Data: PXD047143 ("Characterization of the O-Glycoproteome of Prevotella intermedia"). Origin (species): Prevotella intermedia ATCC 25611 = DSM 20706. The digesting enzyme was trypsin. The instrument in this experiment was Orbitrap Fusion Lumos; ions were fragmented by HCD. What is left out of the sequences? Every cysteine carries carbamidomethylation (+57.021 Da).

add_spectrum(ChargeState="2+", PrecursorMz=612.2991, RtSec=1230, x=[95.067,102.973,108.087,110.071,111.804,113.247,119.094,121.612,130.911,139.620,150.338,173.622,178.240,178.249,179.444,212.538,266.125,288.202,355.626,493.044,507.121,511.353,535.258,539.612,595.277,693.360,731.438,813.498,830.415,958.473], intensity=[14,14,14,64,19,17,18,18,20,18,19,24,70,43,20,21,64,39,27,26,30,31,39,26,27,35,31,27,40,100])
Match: HQQHFEEIR, near certain
Chemical formula: C53H78N18O16 | Backbone bonds with an ion: 4 of 8 | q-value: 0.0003 | Precursor neutral mass: 1222.584 Da | Residues the ladder does not order: H1-Q2, F5-E7, I8-R9
Ions assigned:
* 288.202 = y2
* 693.360 = y5
* 830.415 = y6
* 958.473 = y7
* 266.125 = b2
* 535.258 = y8-NH3²⁺
* 110.071 = imm H